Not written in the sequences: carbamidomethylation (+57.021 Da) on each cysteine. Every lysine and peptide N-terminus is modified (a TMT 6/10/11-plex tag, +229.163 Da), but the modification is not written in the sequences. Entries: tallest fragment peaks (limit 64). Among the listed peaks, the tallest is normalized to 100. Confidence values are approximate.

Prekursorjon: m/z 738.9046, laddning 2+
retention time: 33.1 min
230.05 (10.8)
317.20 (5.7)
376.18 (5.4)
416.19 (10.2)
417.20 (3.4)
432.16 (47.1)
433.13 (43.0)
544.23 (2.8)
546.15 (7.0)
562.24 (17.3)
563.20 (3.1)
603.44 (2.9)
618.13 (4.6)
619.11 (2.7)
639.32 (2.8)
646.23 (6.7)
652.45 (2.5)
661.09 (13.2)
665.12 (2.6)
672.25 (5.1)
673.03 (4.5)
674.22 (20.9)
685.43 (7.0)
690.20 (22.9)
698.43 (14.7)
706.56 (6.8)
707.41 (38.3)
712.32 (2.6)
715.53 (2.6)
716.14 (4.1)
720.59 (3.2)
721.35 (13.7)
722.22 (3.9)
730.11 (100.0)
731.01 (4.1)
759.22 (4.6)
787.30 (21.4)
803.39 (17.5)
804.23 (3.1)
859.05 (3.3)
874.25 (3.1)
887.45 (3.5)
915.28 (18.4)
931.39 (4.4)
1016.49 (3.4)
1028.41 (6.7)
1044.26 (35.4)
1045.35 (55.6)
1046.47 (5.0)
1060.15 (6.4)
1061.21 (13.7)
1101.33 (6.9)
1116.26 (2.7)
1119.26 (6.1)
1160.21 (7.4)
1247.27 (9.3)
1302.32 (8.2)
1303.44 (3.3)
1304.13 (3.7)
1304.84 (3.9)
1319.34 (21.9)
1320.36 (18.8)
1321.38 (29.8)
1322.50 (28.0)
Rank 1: SDNQLQEGK, probability 99%
PTMs: only the fixed ones
Molecular formula: C56[13C]8H107N15[15N]2O22
Calculated mass: 1475.7986 Da
Bonds covered: 8 of 8
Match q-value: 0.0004
Source protein: Transgelin-2 (Tagln2, Q9WVA4)
Residues: 163-171
Protein's organism: Mus musculus
Measured neutral mass: 1475.795 Da
Matched peaks: 317.20 b(1), 376.18 y(1), 416.19 y(2)-17, 417.20 y(2)-17 M+1, 432.16 b(2), 544.23 y(3)-18, 546.15 b(3), 562.24 y(3), 563.20 y(3) M+1, 646.23 a(4), 672.25 y(4)-18, 674.22 b(4), 690.20 y(4), 730.11 precursor-18^2, 759.22 a(5), 787.30 b(5), 803.39 y(5), 804.23 y(5) M+1, 915.28 b(6), 931.39 y(6), 1028.41 y(7)-17, 1044.26 b(7), 1045.35 y(7), 1046.47 y(7) M+1, 1101.33 b(8)

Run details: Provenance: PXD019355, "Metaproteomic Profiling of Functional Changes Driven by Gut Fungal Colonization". The sample material stems from Mus musculus. Experimental condition: material: jejunal tissue. Digest: trypsin. Instrument = Orbitrap Fusion Lumos; fragmentation = CID. Fragments were measured at unit resolution, so match them within 0.5 m/z.